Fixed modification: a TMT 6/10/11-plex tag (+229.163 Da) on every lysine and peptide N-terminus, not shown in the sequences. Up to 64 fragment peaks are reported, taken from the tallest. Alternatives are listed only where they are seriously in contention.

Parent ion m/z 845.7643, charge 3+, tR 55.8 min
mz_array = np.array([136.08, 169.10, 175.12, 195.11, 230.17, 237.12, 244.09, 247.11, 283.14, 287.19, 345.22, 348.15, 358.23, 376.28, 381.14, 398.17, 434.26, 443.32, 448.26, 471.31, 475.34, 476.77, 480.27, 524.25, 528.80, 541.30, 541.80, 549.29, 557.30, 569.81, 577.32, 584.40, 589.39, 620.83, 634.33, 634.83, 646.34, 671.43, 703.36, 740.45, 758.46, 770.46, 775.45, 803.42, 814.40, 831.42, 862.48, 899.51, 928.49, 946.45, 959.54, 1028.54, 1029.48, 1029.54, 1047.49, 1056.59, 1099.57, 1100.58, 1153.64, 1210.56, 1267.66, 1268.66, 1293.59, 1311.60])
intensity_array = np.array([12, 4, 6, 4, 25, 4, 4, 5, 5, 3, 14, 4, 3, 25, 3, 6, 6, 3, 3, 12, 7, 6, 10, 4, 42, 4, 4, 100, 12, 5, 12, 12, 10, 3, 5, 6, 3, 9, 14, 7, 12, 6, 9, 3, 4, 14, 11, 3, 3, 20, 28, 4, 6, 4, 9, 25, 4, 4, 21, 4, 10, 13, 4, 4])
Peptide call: GFDPGQDTYTAPPPSGENVK [very high]
Modifications: only the fixed ones; Intensity explained: 69%; Cleavages seen: 18 of 19; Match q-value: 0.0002; Protein match: Aconitate hydratase, mitochondrial (mAcon1, Q9VIE8); Position in protein: 544-563
Peaks accounted for: 136.08 imm Y; 169.10 internal AP; 195.11 internal PP; 230.17 tag ion; 244.09 internal QD; 283.14 internal PGQ; 287.19 b1; 376.28 y1; 398.17 internal DPGQ; 434.26 b2; 475.34 y2; 480.27 y7^2; 528.80 y8^2; 549.29 b3; 577.32 y9^2; 589.39 y3; 646.34 b4; 703.36 b5; 775.45 y5; 803.42 a6; 831.42 b6; 862.48 y6; 946.45 b7; 959.54 y7; 1029.48 b8-18; 1047.49 b8; 1056.59 y8; 1153.64 y9; 1210.56 b9; 1293.59 b10-18; 1311.60 b10
Likely also present: AGLISSHGEGEPAATIQEPDLGR, 3+, precursor 845.44. Ions: 175.12 y1; 345.22 y3; 358.23 b2; 471.31 b3; 557.30 y5; 584.40 b4; 671.43 b5; 758.46 b6; 814.40 y7; 1028.54 y9; 1099.57 y10; 1267.66 y12

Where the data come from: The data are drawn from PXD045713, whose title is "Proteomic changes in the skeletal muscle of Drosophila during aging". Sample origin: Drosophila melanogaster. Recorded for this sample: run type: fraction series; strain: w1118; material: thorax (skeletal muscle), male; mixed conditions: age 1 week and 8 weeks; fraction: 11. Digest: trypsin. Instrument: Orbitrap Fusion (fragmentation by HCD).